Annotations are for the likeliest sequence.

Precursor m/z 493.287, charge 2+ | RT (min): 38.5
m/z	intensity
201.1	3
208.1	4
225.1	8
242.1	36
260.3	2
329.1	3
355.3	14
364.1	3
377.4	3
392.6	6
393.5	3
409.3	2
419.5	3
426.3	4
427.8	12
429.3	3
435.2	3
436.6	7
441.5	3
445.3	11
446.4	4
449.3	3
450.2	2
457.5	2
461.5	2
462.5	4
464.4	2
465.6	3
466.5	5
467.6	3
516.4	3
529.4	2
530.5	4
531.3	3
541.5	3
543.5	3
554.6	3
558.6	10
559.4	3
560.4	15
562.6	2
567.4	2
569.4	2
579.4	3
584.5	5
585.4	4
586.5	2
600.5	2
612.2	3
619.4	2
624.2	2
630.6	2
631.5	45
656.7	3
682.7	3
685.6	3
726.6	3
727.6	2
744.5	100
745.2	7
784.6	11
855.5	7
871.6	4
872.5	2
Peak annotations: [(260.3, "y2 +LK"), (445.3, "y4 +GQ"), (560.4, "y5 +S[Formyl]"), (631.5, "y6 +A"), (744.5, "y7 +L"), (242.1, "b2 +LQ"), (355.3, "b3 +L"), (426.3, "b4 +A"), (541.5, "b5 +S[Formyl]"), (855.5, "y8-17"), (427.8, "y8-18^2+"), (225.1, "b2-17"), (409.3, "b4-17"), (446.4, "y4 isotope")]
Peptide call: LQLAS[Formyl]GQLK [very likely]
Modifications: formylation on S5 | Chemical formula: C43H76N12O14 | Theoretical neutral mass: 984.5604 Da | Matched intensity: 61% | Backbone bonds with an ion: 5 of 8 | Neutral mass: 984.559 Da

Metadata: Protease used: trypsin. Low-resolution MS/MS; allow 0.5 m/z on fragment masses.